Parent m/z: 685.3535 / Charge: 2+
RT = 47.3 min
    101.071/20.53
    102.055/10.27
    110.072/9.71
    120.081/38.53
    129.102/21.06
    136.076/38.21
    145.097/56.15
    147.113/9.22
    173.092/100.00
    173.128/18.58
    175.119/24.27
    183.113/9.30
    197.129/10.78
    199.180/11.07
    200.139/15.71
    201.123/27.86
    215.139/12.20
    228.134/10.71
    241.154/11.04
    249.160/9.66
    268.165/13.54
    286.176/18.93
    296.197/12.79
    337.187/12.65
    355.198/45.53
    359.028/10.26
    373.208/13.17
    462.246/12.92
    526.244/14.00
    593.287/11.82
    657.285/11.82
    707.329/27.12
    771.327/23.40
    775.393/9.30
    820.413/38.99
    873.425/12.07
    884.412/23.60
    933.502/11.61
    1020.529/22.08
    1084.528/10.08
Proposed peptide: TALSILNMGFM[Oxidation]R
P(correct): 0.95
Modified residues: oxidation on M11 | Mass error: +2.2 ppm | Cleavages seen: 8 of 11 | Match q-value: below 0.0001 | Protein match: Bisucaberin biosynthesis protein C (bibC, B6EP94)
Fragment annotation: imm F at 120.081, a2 at 145.097, b2 at 173.092, internal LS-CO at 173.128, y1 at 175.119, internal LS-H2O at 183.113, internal LN-CO at 200.139, internal LS at 201.123, internal LN at 228.134, b3-H2O at 268.165, b3 at 286.176, b4-H2O at 355.198, b4 at 373.208, y4-CH4SO at 462.246, y4 at 526.244, y5-CH4SO at 593.287, y5 at 657.285, y6-CH4SO at 707.329, y6 at 771.327, y7-CH4SO at 820.413, y7 at 884.412, y8-CH4SO at 933.502, y9-CH4SO at 1020.529, y9 at 1084.528

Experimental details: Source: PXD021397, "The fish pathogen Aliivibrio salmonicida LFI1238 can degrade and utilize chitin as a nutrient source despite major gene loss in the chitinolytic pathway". The sample comes from Aliivibrio salmonicida LFI1238. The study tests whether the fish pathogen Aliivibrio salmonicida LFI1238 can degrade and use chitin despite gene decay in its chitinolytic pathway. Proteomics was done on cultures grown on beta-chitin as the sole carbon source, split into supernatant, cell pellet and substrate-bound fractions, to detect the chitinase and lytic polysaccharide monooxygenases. Experimental condition: strain: LFI1238; medium: minimal medium with 1% beta-chitin as sole carbon source; time: mid-exponential phase. The digestion used trypsin. Setup: Q Exactive, HCD.